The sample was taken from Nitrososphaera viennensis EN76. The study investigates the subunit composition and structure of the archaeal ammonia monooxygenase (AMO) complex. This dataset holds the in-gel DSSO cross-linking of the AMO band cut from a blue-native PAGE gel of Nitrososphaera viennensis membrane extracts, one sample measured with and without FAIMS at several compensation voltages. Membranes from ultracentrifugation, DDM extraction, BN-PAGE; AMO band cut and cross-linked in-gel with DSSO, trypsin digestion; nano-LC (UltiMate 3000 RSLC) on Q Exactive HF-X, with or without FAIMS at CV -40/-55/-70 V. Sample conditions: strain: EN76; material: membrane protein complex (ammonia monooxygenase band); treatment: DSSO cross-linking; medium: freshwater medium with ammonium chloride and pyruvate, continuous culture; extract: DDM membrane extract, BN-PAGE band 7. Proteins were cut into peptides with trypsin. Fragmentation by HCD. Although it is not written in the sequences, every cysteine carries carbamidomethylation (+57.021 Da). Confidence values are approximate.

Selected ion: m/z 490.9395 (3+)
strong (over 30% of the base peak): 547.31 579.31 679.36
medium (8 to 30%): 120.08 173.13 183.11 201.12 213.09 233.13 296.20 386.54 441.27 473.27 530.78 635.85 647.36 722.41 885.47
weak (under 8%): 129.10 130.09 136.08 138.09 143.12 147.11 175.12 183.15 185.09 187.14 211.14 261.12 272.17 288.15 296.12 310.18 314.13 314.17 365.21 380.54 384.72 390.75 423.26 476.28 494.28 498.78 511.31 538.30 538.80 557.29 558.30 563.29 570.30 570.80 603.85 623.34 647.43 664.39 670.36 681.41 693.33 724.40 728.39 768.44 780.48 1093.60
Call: ISIPDTVGIM(+15.99)RPR
Confidence: 99%
Calculated mass: 1469.8024 Da | Precursor error: -3.9 ppm | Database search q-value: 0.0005 | Measured neutral mass: 1469.797 Da | Residues whose order the peaks leave open: T6-I9, M10-R11
Peak labels: a2 173.13; y1 175.12; b2-H2O 183.11; int(IP-CO) 183.15; int(PD-CO) 185.09; b2 201.12; int(IP) 211.14; int(PD) 213.09; y2 272.17; y4^2 288.15; int(PDT-H2O) 296.12; b3-H2O 296.20; int(PDT) 314.13; y10^3 386.54; y8-CH4SO^2 441.27; y8^2 473.27; y9-CH4SO^2 498.78; y4-CH4SO 511.31; y9^2 530.78; y10-CH4SO^2 547.31; y4-H2O 557.29; y10-H2O^2 570.30; y10-NH3^2 570.80; y10^2 579.31; y11-CH4SO^2 603.85; y11^2 635.85; y12-CH4SO^2 647.36; y12-H2O^2 670.36; y12^2 679.36; y6-CH4SO 681.41; y6-NH3 728.39; y7-CH4SO 780.48; y10-CH4SO 1093.60